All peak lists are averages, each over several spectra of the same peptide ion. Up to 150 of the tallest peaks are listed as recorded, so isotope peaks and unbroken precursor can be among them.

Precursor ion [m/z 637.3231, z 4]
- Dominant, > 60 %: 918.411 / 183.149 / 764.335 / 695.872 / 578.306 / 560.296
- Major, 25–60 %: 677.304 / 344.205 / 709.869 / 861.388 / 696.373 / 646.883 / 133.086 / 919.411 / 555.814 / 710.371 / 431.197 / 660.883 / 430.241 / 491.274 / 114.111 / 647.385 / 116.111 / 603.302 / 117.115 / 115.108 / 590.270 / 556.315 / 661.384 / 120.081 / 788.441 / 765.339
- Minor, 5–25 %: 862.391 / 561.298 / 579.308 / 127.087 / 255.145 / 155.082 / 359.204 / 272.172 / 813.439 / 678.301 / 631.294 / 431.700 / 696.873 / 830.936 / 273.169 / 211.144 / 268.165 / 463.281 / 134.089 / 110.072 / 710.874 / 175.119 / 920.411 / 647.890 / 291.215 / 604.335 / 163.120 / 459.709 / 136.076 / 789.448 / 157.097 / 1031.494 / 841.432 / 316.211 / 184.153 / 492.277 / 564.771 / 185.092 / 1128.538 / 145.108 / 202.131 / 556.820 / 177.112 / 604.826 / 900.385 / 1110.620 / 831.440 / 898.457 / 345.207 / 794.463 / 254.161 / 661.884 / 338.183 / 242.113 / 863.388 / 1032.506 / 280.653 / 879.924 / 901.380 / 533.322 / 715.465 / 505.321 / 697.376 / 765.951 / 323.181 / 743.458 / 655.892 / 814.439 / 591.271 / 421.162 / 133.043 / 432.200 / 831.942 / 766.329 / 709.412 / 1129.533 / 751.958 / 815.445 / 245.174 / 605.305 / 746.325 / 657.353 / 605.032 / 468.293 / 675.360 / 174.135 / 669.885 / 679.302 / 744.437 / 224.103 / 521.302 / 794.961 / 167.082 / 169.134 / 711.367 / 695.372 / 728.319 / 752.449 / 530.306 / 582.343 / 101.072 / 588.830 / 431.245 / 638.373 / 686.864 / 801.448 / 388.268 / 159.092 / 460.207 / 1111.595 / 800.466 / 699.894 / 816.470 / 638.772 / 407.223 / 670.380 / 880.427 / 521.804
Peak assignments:
| m/z | ion |
|---|---|
| 175.119 | y1 |
| 272.172 | y2 |
| 359.204 | y3 |
| 430.241 | y4 |
| 590.270 | y5 |
| 677.304 | y6 |
| 764.335 | y7 |
| 861.388 | y8 |
| 431.197 | y8²⁺ |
| 918.411 | y9 |
| 459.709 | y9²⁺ |
| 1031.494 | y10 |
| 1128.538 | y11 |
| 879.924 | y16²⁺ |
| 202.131 | b1 |
| 273.169 | b2 |
| 344.205 | b3 |
| 491.274 | b4 |
| 578.306 | b5 |
| 675.360 | b6 |
| 788.441 | b7 |
| 521.302 | b9²⁺ |
| 709.869 | b12²⁺ |
| 254.161 | y2-H2O |
| 255.145 | y2-NH3 |
| 746.325 | y7-H2O |
| 830.936 | y16-H3PO4²⁺ |
| 560.296 | b5-H2O |
| 657.353 | b6-H2O |
| 1110.620 | b10-H3PO4 |
| 555.814 | b10-H3PO4²⁺ |
| 604.335 | b11-H3PO4²⁺ |
| 660.883 | b12-H3PO4²⁺ |
| 709.412 | b13-H3PO4²⁺ |
| 765.951 | b14-H3PO4²⁺ |
| 794.463 | b15-H3PO4²⁺ |
| 174.135 | a1 |
| 245.174 | a2 |
| 316.211 | a3 |
| 463.281 | a4 |
| 127.087 | internal GP-CO |
| 155.082 | internal GP |
| 157.097 | internal SP-CO |
| 167.082 | internal SP-H2O |
| 183.149 | internal PI-CO |
| 185.092 | internal SP |
| 211.144 | internal PI |
| 224.103 | internal GPS-H2O |
| 242.113 | internal GPS |
| 268.165 | internal PIG |
| 421.162 | internal PRS(ph) |
| 631.294 | internal PIPRS(ph) |
| 120.081 | F immonium |
| 133.043 | C(cam) immonium |
| 145.108 | tag ion |
| 114.111 | tag reporter |
| 115.108 | tag reporter |
| 116.111 | tag reporter |
| 117.115 | tag reporter |
| 184.153 | internal PI-CO isotope |
| 345.207 | b3 isotope |
| 431.245 | y4 isotope |
| 431.700 | y8²⁺ isotope |
| 432.200 | y8²⁺ 2nd isotope |
| 460.207 | y9²⁺ isotope |
| 492.277 | b4 isotope |
| 521.804 | b9²⁺ isotope |
| 556.315 | b10-H3PO4²⁺ isotope |
| 556.820 | b10-H3PO4²⁺ 2nd isotope |
| 561.298 | b5-H2O isotope |
| 579.308 | b5 isotope |
| 591.271 | y5 isotope |
| 604.826 | b11-H3PO4²⁺ isotope |
| 661.384 | b12-H3PO4²⁺ isotope |
| 661.884 | b12-H3PO4²⁺ 2nd isotope |
| 678.301 | y6 isotope |
| 679.302 | y6 2nd isotope |
| 710.371 | b12²⁺ isotope |
| 710.874 | b12²⁺ 2nd isotope |
| 711.367 | b12²⁺ 3rd isotope |
| 765.339 | y7 isotope |
| 789.448 | b7 isotope |
| 794.961 | b15-H3PO4²⁺ isotope |
| 831.440 | y16-H3PO4²⁺ isotope |
| 831.942 | y16-H3PO4²⁺ 2nd isotope |
| 862.391 | y8 isotope |
| 863.388 | y8 2nd isotope |
| 880.427 | y16²⁺ isotope |
| 919.411 | y9 isotope |
| 920.411 | y9 2nd isotope |
| 1032.506 | y10 isotope |
| 1129.533 | y11 isotope |
Leading candidate: (itraq4)-GAAFSPIPRS(ph)PLPIGPSSC(cam)ASPR, 99%
Chemical formula: C106[13C]3H177N31[15N]O34PS
Monoisotopic mass: 2545.2634 Da
Explained intensity: 73%
Cleavages seen: 19 of 22
Order taken from the database: P8-R9, S10-L12

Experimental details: The sample was obtained from Mus musculus. Peptides were fragmented with HCD.